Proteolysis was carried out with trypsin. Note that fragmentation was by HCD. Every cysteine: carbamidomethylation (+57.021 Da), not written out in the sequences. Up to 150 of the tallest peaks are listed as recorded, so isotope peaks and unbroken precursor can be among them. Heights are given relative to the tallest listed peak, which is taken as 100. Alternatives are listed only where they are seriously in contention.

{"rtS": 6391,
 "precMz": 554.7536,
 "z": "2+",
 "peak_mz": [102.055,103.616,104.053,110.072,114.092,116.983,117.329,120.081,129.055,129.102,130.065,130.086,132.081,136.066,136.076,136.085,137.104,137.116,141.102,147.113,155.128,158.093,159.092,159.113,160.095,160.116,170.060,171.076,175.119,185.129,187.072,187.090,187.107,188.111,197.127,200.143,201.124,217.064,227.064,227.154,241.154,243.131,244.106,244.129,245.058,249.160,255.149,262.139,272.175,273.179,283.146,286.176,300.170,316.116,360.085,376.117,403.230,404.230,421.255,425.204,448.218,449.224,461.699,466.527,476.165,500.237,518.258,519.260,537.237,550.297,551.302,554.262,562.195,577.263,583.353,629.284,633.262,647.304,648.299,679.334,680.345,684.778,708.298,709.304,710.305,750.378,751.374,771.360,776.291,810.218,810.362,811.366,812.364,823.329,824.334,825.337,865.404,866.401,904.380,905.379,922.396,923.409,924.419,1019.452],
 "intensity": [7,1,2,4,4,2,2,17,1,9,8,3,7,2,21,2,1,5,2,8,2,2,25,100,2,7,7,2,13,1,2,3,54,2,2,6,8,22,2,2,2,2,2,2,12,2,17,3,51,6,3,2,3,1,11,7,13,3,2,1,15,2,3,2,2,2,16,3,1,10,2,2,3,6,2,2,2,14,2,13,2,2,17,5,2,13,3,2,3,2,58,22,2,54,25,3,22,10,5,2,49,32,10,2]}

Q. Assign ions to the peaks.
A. imm E = 102.055, imm M = 104.053, y1-H2O = 129.102, y1-NH3 = 130.086, y1 = 147.113, imm W = 159.092, a2 = 159.113, imm W 13C = 160.095, a2 13C = 160.116, b2 = 187.107, b2 13C = 188.111, y2-H2O = 244.129, y2 = 262.139, b3 = 286.176, internal N[Deamidated]ME = 376.117, y3 = 448.218, y3 13C = 449.224, y7++ = 461.699, internal N[Deamidated]MEW = 562.195, y4 = 577.263, y5 = 708.298, y5 13C = 709.304, y5 13C2 = 710.305, y6 = 823.329, y6 13C = 824.334, y6 13C2 = 825.337, y7-H2O = 904.380, y7-H2O 13C = 905.379, y7 = 922.396

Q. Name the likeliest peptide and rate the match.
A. SVVN[Deamidated]MEWDK [99%]

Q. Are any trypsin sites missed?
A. No site was missed.

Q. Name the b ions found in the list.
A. b2 and b3.

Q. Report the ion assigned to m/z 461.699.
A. The peak at m/z 461.699 is y7++: the last 7 residues (VNMEWDK), charge 2+.